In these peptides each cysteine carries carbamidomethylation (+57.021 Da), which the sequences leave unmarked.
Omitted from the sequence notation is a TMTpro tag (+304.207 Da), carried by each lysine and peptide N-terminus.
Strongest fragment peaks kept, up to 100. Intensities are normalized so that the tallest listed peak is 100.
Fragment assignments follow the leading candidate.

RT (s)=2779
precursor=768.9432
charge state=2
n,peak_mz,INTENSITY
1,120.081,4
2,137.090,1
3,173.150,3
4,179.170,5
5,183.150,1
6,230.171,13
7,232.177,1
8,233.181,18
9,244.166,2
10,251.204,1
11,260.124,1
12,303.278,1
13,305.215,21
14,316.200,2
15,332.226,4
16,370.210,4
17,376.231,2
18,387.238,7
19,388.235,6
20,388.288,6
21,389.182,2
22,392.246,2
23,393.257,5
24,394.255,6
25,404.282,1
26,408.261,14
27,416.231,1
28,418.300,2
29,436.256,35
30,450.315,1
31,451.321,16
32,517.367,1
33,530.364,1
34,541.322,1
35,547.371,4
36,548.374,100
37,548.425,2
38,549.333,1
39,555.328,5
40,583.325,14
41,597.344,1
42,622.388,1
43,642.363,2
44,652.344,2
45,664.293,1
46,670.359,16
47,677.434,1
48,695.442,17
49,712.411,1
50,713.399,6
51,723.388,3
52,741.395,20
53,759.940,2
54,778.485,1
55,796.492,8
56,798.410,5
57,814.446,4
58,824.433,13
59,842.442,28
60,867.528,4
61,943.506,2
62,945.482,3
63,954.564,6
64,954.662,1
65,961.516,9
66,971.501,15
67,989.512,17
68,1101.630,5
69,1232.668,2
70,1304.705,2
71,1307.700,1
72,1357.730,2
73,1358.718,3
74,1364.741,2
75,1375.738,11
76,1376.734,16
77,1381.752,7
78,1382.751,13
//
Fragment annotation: 451.321: y1 +K, 548.374: y2 +P, 695.442: y3 +F, 796.492: y4 +T, 867.528: y5 +A, 954.564: y6 +S, 1101.630: y7 +F, 436.256: b1 +M, 583.325: b2 +F, 670.359: b3 +S, 741.395: b4 +A, 842.442: b5 +T, 989.512: b6 +F, 530.364: y2-H2O, 677.434: y3-H2O, 778.485: y4-H2O, 652.344: b3-H2O, 723.388: b4-H2O, 824.433: b5-H2O, 971.501: b6-H2O, 408.261: a1, 555.328: a2, 642.363: a3, 713.399: a4, 814.446: a5, 961.516: a6, 759.940: parent-H2O²⁺, 260.124: int(SAT), 120.081: F immonium, 305.215: cleaved tag
Putative peptide: MFSATFPK
Reliability: 99%
Next best: none
Molecular formula: C60[13C]14H115N11[15N]4O17S | Bonds covered: 7 of 7 | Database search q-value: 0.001 | Cleavage: one end was not made by the enzyme

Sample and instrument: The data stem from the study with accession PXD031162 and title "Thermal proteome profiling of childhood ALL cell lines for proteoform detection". Source organism: Homo sapiens. Sample conditions: material: cells; health: childhood B cell precursor acute lymphoblastic leukemia; extract: soluble protein after heat treatment; fraction: 56. The protein sample was treated with trypsin for digestion. Precursors were fragmented using HCD; instrument: Q Exactive HF.